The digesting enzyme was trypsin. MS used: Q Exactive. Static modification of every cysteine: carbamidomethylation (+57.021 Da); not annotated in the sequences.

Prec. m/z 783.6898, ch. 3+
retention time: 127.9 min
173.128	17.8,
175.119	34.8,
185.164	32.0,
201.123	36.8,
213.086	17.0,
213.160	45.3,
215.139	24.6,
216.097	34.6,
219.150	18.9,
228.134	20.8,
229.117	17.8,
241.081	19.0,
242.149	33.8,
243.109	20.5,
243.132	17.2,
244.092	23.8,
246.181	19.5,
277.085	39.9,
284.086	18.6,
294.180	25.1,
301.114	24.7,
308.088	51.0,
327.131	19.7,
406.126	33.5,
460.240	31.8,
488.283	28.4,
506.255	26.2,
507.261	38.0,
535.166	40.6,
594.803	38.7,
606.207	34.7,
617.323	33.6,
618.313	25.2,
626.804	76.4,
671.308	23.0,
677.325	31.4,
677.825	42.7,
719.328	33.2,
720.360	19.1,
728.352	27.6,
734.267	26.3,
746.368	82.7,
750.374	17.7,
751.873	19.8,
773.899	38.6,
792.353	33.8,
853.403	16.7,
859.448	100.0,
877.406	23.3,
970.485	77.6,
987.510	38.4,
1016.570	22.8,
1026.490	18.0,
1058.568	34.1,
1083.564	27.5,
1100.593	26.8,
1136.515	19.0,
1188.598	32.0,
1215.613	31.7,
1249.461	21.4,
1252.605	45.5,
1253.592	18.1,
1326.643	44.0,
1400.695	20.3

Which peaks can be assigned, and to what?
y2: 246.181
y4: 488.283
y5: 617.323
y6: 746.368
y7: 859.448
y8: 987.510
y9: 1100.593
y10: 1215.613
y12: 1400.695
b2: 277.085
b3: 406.126
b4: 535.166
b5: 606.207
b6: 734.267
b11: 1249.461
y6-H2O: 728.352
y8-NH3: 970.485
y9-NH3: 1083.564
y11-NH3: 1326.643
b2-CH4SO: 213.086
internal-GQD: 301.114

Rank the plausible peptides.
M[Oxidation]EEEAQSQGQDLQLEENQVK
Estimated probability: 99%